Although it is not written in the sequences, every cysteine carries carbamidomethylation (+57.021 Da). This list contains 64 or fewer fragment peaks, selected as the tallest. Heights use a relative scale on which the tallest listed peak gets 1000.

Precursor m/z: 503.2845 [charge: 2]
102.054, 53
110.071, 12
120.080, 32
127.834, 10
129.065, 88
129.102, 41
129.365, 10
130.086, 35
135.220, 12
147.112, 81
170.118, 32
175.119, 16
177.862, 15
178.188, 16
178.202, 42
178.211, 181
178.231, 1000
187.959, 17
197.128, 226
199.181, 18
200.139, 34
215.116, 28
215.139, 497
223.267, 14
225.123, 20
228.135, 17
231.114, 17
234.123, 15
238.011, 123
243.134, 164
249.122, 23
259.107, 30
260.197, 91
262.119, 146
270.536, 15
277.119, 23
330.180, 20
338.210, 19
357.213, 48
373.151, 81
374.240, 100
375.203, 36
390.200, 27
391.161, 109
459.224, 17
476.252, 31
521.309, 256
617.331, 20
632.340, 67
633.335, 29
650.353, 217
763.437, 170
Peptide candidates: {"EILEFNIK": "near certain"}
Modifications: none
Molecular formula: C47H76N10O14
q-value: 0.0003
Observed mass: 1004.554 Da
Matched peaks:
102.054,a1
120.080,imm F
129.102,y1-H2O
130.086,y1-NH3
147.112,y1
200.139,int NI-CO
215.139,a2
225.123,b2-H2O
228.135,int NI
234.123,int FN-CO
243.134,b2
249.122,int EF-CO
259.107,int EF-H2O
260.197,y2
262.119,int FN
277.119,int EF
338.210,b3-H2O
357.213,y3-NH3
373.151,int EFN-H2O
374.240,y3
375.203,int FNI
390.200,int LEF
391.161,int EFN
521.309,y4
650.353,y5
763.437,y6

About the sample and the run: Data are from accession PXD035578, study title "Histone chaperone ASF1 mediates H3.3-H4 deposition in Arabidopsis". The analysed material came from Arabidopsis thaliana. enzyme=trypsin. The fragments were produced by HCD.